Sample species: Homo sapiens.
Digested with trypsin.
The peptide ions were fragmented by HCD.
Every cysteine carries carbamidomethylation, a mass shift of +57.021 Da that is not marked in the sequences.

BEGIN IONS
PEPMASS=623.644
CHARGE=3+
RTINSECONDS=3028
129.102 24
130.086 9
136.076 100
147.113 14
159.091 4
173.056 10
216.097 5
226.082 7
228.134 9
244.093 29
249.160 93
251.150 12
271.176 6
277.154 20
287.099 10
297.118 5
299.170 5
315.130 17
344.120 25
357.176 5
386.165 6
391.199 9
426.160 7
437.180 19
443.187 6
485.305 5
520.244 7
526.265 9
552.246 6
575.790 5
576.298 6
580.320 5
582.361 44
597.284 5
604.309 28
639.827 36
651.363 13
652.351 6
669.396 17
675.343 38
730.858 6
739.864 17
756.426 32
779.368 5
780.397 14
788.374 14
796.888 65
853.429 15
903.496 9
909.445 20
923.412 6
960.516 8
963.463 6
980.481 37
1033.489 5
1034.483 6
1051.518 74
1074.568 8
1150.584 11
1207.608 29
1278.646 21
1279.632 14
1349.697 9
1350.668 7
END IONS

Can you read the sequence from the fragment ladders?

Converting the precursor at m/z 623.644 (3+) to neutral mass gives 1867.910 Da.

The y ladder begins at 19.018 (water plus a proton) and is read from the C-terminus:
y1 147.113: +128.095 = K
y 580.320: +433.207 = a stretch of undetermined residues
y 651.363: +71.043 = A
y 780.397: +129.034 = E
y 909.445: +129.048 = E
y 980.481: +71.036 = A
y 1051.518: +71.037 = A
y 1150.584: +99.066 = V
y 1207.608: +57.024 = G
y 1278.646: +71.038 = A
y 1349.697: +71.051 = A
Delta (MH+ - last y): 519.22 = a stretch of undetermined residues

The b-ion series, read from the N-terminus, with a start of 1.007 (one proton):
b2 277.154: +276.147 = a gap consistent with L/I + Y
b3 391.199: +114.045 = N
b4 520.244: +129.045 = E

Partial sequence: <gap 276.147>NEAAGVAAEEA<gap 433.207>K.

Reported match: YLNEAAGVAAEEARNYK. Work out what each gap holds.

YL weighs 276.147, for the gap of 276.147.
RNY weighs 433.207, for the gap of 433.207.
Peptide mass: 1867.906 Da (calculated).

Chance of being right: 99%
Fragment matches: 129.10: y_1-H2O, 130.09: y_1-NH3, 136.08: immonium Y, 147.11: y_1, 216.10: internal NE-CO, 226.08: internal NE-H2O, 228.13: internal LN, 244.09: internal NE, 249.16: a_2, 277.15: b_2, 297.12: internal NEA-H2O, 299.17: internal AAGV, 315.13: internal NEA, 357.18: internal LNE, 386.17: internal NEAA, 391.20: b_3, 520.24: b_4, 526.27: y_9²⁺, 575.79: y_10²⁺, 580.32: y_4, 604.31: y_11²⁺, 639.83: y_12²⁺, 651.36: y_5, 675.34: y_13²⁺, 730.86: y_14-H2O²⁺, 739.86: y_14²⁺, 780.40: y_6, 788.37: y_15-NH3²⁺, 796.89: y_15²⁺, 853.43: y_16²⁺, 909.45: y_7, 963.46: y_8-NH3, 980.48: y_8, 1034.48: y_9-NH3, 1051.52: y_9, 1150.58: y_10, 1207.61: y_11, 1278.65: y_12, 1349.70: y_13